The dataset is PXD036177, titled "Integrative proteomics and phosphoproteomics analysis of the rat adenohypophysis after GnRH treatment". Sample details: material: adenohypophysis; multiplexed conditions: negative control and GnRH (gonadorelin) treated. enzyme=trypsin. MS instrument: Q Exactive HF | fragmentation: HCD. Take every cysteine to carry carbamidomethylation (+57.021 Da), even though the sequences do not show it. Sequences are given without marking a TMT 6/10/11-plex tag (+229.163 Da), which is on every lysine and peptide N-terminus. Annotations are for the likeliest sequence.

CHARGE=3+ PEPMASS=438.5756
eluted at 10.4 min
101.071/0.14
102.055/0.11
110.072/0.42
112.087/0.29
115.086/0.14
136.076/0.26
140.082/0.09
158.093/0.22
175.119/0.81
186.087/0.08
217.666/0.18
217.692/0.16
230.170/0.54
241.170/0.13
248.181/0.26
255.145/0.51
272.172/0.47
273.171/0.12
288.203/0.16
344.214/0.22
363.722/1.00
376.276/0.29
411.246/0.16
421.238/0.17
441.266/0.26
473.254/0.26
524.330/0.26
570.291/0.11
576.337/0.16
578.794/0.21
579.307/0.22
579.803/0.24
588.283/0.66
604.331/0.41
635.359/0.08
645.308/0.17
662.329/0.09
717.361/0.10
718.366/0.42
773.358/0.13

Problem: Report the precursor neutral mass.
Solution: Take the m/z, subtract 1.00728, multiply what remains by 3, and you get 1312.705 Da.

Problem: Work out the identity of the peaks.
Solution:
- 175.119: y1
- 272.172: y2
- 363.722: y6^2
- 421.238: y7^2
- 344.214: b1
- 473.254: b2
- 588.283: b3
- 645.308: b4
- 773.358: b5
- 158.093: y1-NH3
- 255.145: y2-NH3
- 411.246: y3-NH3
- 524.330: y4-NH3
- 186.087: int(GQ)
- 101.071: immonium Q
- 102.055: immonium E
- 112.087: immonium R-NH3
- 230.170: tag ion

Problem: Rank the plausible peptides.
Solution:
#1 NEDGQLRPR (confidence 0.90)

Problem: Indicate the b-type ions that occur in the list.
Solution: b1, b2, b3, b4 and b5.

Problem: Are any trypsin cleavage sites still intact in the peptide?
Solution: It has none.

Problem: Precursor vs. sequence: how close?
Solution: m/z calculated: 438.5756. Resulting error: -0.1 ppm.